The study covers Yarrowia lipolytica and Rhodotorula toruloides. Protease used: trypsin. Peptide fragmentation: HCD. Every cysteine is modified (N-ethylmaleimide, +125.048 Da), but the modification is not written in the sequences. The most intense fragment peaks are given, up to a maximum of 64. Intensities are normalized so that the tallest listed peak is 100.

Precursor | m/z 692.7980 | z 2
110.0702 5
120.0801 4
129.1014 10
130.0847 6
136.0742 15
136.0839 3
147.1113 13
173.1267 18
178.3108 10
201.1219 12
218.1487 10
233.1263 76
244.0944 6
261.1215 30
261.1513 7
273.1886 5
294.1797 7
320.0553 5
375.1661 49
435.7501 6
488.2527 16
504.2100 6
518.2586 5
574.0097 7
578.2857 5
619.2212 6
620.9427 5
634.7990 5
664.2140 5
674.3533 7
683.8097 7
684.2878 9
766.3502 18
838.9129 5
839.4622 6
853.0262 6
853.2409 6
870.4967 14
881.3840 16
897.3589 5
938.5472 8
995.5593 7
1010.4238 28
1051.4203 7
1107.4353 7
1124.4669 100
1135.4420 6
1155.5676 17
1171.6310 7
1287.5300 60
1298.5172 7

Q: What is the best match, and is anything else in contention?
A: PYNEDFMLCK
Conf.: secure

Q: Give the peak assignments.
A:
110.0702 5 ?
120.0801 4 immonium F
129.1014 10 y1-H2O+
130.0847 6 y1-NH3+
136.0742 15 immonium Y
136.0839 3 ?
147.1113 13 y1+
173.1267 18 ?
178.3108 10 ?
201.1219 12 ?
218.1487 10 ?
233.1263 76 a2+
244.0944 6 ?
261.1215 30 b2+
261.1513 7 ?
273.1886 5 ?
294.1797 7 ?
320.0553 5 ?
375.1661 49 b3+
435.7501 6 ?
488.2527 16 y3+
504.2100 6 b4+
518.2586 5 ?
574.0097 7 ?
578.2857 5 ?
619.2212 6 b5+
620.9427 5 ?
634.7990 5 ?
664.2140 5 ?
674.3533 7 ?
683.8097 7 ?
684.2878 9 prec-NH3++
766.3502 18 y5+
838.9129 5 ?
839.4622 6 ?
853.0262 6 ?
853.2409 6 ?
870.4967 14 ?
881.3840 16 y6+
897.3589 5 b7+
938.5472 8 ?
995.5593 7 ?
1010.4238 28 b8+
1051.4203 7 ?
1107.4353 7 y8-NH3+
1124.4669 100 y8+
1135.4420 6 ?
1155.5676 17 ?
1171.6310 7 ?
1287.5300 60 y9+
1298.5172 7 ?

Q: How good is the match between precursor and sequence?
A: Theoretical m/z = 692.7992, thus error = -1.8 ppm.

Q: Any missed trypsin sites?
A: No.

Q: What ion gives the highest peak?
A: m/z 1124.4669 is identified as y8+, representing the last 8 residues (NEDFMLCK), charge 1+.